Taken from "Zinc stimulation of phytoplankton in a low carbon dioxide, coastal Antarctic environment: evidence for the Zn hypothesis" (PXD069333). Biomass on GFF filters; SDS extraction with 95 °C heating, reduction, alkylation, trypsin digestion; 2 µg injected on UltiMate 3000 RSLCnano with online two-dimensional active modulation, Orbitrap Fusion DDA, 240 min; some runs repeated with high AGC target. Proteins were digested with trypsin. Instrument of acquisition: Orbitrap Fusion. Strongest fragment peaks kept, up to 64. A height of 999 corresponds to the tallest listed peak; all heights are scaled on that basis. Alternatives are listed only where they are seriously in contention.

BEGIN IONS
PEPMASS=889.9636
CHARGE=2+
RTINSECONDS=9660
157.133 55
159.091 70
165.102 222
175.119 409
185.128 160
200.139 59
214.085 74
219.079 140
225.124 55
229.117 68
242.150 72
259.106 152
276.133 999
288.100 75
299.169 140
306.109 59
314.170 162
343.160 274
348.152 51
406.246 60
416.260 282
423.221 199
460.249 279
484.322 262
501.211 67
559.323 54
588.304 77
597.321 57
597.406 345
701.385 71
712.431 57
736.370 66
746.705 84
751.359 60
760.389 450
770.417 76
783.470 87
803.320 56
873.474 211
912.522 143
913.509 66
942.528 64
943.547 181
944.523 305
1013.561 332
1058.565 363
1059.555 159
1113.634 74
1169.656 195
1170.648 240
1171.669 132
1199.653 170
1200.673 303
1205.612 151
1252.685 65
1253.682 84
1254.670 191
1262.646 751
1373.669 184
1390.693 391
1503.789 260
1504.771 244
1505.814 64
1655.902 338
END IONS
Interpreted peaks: y1 +R = 175.12; y4 +GLD = 460.25; y5 +V = 559.32; y7 +SN = 760.39; y8 +I = 873.47; y9 +A = 944.52; y10 +N = 1058.57; y11 +F = 1205.61; y12 +G = 1262.65; y13 +Q = 1390.69; y14 +I = 1503.79; b2 +FQ = 276.13; y13-NH3 = 1373.67; b2-NH3 = 259.11; int(AI-CO) = 157.13; int(AI) = 185.13; int(LD) = 229.12; int(QI) = 242.15; int(IQG) = 299.17
First choice: FQIQGFNAISNVGLDR
Confidence: very strong
Error: +0.9 ppm | Bond coverage: 11 of 15 | Neutral mass: 1777.913 Da